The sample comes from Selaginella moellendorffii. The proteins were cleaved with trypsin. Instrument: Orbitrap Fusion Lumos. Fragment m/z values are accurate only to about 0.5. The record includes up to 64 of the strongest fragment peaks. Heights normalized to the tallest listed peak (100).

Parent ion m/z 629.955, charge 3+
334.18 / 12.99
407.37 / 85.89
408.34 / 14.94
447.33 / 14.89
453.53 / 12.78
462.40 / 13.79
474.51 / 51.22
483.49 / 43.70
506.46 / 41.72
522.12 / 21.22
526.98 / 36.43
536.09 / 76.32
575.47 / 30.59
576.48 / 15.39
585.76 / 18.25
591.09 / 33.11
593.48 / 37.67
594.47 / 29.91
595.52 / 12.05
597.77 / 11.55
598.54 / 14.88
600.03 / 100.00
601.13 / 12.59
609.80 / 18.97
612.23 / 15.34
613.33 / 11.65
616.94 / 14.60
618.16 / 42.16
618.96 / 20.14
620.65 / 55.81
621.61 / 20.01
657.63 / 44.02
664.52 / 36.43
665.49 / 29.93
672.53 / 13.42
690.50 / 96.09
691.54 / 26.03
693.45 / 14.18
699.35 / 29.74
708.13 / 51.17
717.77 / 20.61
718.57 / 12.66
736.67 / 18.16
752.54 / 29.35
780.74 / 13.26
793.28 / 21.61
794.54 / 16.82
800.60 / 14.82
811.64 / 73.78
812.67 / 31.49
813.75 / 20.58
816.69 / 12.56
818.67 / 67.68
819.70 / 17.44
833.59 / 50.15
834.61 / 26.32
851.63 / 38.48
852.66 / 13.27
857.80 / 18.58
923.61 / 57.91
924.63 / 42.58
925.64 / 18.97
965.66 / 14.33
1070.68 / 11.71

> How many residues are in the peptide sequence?
Residue count: 16.

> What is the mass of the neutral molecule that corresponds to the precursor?
1886.843 Da, from (m/z − 1.00728) × 3.

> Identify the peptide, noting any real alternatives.
ASHSFYTEFQDTGLER, 0.99

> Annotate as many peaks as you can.
453.53 [b8-18^2], 462.40 [b8^2], 474.51 [y4], 483.49 [y8^2], 536.09 [b9^2], 575.47 [y5], 576.48 [y5+i], 598.54 [y10^2], 600.03 [b10^2], 657.63 [b11^2], 672.53 [y6-18], 690.50 [y6], 691.54 [y6+i], 693.45 [b6], 708.13 [b12^2], 736.67 [b13^2], 793.28 [b14^2], 794.54 [b7], 800.60 [y7-18], 818.67 [y7], 819.70 [y7+i], 857.80 [b15^2], 923.61 [b8], 924.63 [b8+i], 965.66 [y8], 1070.68 [b9]

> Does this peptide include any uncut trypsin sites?
No missed cleavages.

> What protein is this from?
heme oxygenase (biliverdin-producing) (HO-1, D8RPQ1), residues 96 to 111.